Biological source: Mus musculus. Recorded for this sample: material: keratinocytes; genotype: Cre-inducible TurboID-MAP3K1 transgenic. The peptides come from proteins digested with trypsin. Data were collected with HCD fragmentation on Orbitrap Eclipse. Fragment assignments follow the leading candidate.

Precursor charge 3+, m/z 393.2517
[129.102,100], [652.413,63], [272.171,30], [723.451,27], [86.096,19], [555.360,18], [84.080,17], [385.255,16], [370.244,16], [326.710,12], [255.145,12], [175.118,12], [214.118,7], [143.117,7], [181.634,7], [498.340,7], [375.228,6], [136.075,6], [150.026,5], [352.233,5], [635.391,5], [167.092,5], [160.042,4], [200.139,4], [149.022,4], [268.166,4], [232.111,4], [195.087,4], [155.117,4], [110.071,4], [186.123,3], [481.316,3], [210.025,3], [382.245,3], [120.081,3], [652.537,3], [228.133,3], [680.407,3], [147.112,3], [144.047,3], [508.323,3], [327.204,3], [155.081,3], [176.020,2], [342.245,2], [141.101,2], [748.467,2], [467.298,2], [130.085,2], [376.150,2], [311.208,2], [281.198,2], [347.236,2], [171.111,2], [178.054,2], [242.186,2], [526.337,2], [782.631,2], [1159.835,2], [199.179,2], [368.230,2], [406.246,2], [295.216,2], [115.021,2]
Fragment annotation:
m/z 84.080: Imm-K-NH3
m/z 86.096: Imm-L/I
m/z 129.102: a1
m/z 143.117: internal GL-CO
m/z 155.081: internal PG
m/z 171.111: internal GL
m/z 175.118: y1
m/z 186.123: a2
m/z 200.139: internal KA
m/z 214.118: b2
m/z 242.186: internal LK
m/z 255.145: y2-NH3
m/z 268.166: internal PGI
m/z 272.171: y2
m/z 326.710: y6++
m/z 327.204: b3
m/z 368.230: y3-NH3
m/z 370.244: internal GLKA
m/z 385.255: y3
m/z 481.316: y4-NH3
m/z 498.340: y4
m/z 508.323: b5-H2O
m/z 526.337: b5
m/z 555.360: y5
m/z 635.391: y6-NH3
m/z 652.413: y6
m/z 680.407: b7
m/z 723.451: y7
Assignment: (+57.02)-VGLKAPGIIPR
ID confidence: 75%